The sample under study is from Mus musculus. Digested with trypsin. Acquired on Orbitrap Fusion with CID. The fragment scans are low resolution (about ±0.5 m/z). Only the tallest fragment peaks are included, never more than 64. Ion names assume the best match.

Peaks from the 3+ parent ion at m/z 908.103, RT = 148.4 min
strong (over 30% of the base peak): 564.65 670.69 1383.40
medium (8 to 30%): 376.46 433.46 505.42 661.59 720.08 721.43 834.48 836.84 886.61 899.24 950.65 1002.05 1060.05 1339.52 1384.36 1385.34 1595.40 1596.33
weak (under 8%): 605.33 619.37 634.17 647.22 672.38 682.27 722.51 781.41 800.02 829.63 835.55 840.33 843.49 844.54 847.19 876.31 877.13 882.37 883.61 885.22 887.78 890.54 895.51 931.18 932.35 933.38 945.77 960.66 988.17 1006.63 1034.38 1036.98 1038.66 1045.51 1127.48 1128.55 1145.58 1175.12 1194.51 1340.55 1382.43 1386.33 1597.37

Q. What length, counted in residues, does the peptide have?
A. 23 residues in total.

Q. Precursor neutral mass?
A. 2721.287 Da, from (m/z − 1.00728) × 3.

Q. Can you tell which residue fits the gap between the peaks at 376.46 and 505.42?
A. The spacing of 128.96 matches glutamate (E), whose residue mass is 129.04.

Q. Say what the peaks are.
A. 376.46 y1, 505.42 y2, 564.65 y8^2, 605.33 b6, 670.69 y10^2, 720.08 y11^2, 721.43 y4, 722.51 y4 M+1, 800.02 y12^2, 834.48 y5, 835.55 y5 M+1, 843.49 y13^2, 886.61 b17-18^2, 895.51 b17^2, 950.65 b9, 960.66 y15^2, 1127.48 y8, 1128.55 y8 M+1, 1339.52 y10, 1340.55 y10 M+1, 1383.40 b13, 1384.36 b13 M+1

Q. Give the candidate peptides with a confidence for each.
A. MGFGPDPTFSSC(cam)VPDPPVISEEK(tmt)
Est. probability: 99%

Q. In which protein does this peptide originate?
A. Latent-transforming growth factor beta-binding protein 1 (Ltbp1, Q8CG19), residues 646 to 668.